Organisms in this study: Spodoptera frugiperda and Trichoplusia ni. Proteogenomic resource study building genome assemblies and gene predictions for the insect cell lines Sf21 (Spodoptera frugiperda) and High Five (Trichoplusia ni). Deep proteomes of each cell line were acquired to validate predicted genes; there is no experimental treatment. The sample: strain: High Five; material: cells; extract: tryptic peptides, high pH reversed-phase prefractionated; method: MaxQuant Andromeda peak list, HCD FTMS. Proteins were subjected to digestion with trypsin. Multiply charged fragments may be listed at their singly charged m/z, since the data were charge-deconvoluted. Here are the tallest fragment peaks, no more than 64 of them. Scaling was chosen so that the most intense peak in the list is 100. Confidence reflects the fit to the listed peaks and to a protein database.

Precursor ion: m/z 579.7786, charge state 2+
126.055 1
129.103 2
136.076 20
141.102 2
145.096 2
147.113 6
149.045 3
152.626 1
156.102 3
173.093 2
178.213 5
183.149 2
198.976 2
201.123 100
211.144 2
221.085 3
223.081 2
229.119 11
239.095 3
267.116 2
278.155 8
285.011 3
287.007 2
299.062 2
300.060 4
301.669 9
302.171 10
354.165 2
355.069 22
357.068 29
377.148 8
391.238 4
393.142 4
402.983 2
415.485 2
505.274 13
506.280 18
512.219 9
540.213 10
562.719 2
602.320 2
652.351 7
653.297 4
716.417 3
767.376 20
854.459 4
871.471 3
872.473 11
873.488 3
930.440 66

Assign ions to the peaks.
147.113 = y1 +K; 278.155 = y2 +M; 391.238 = y3 +I; 652.351 = y5 +NF; 767.376 = y6 +D; 930.440 = y7 +Y; 229.119 = b2 +DI; 129.103 = y1-H2O; 201.123 = a2; 377.148 = internal DNF; 393.142 = internal YDN; 540.213 = internal YDNF; 136.076 = Imm-Y

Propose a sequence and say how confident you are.
DIYDNFIMK
Confidence: 0.99
Alternative assignments: none close

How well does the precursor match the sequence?
Theory gives m/z 579.7786; the error is then 0.0 ppm.

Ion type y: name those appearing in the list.
y1, y2, y3, y5, y6 and y7.